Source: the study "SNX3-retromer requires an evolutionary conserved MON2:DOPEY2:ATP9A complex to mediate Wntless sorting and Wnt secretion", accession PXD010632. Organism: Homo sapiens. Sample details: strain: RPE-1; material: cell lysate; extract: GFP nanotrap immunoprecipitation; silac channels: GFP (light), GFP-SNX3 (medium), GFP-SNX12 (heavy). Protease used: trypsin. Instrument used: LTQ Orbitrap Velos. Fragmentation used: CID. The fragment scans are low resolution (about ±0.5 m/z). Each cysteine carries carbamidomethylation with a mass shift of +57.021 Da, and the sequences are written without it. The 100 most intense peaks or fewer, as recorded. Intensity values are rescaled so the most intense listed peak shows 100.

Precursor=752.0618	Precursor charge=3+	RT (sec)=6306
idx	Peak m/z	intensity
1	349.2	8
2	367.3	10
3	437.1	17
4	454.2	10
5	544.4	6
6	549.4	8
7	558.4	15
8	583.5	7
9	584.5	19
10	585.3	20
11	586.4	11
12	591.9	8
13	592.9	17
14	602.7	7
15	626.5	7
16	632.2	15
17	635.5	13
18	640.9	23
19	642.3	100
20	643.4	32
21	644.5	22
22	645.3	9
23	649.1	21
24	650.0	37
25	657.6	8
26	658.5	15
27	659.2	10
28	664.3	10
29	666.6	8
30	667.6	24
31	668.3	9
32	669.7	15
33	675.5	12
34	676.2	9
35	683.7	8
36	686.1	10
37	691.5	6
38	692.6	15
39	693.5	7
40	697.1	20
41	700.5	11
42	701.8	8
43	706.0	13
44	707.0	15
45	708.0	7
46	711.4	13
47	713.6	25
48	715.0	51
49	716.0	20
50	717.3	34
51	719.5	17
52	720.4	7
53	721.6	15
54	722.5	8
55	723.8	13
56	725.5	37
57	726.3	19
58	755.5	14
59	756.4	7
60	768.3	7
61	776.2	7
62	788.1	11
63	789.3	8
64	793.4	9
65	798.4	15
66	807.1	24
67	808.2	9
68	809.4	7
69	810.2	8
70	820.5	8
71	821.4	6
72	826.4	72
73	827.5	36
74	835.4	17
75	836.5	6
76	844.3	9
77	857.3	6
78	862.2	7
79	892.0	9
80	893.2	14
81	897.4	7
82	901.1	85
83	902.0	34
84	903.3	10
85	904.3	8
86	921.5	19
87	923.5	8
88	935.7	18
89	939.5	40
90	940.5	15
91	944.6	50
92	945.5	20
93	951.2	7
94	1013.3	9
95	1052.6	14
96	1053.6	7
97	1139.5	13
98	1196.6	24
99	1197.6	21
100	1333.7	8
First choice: DNHSPEIQHGSLLALGFTVGR[Label:13C(6)] [0.99]
Modifications: a heavy SILAC label on R21
Mass error: +1.7 ppm
Explained intensity: 47%
Bonds covered: 14 of 20
Precursor neutral mass: 2253.164 Da
Order taken from the database: D1-N2, P5-E6, F17-R21
Assigned peaks: 585.3 y5; 642.3 y6; 755.5 y7; 826.4 y8; 939.5 y9; 1052.6 y10; 1196.6 y12; 1333.7 y13; 788.1 y15(2+); 901.1 y17(2+); 944.6 y18(2+); 1013.3 y19(2+); 454.2 b4; 793.4 b7; 558.4 b10(2+); 715.0 b13(2+); 807.1 b15(2+); 835.4 b16(2+); 437.1 b4-NH3; 776.2 b7-NH3; 903.3 b8-H2O; 549.4 b10-H2O(2+); 592.9 b11-H2O(2+); 658.5 b12(2+) or y13-H2O(2+); 921.5 y9-H2O or b8; 643.4 y6 iso1; 756.4 y7 iso1; 827.5 y8 iso1; 940.5 y9 iso1; 1053.6 y10 iso1; 1197.6 y12 iso1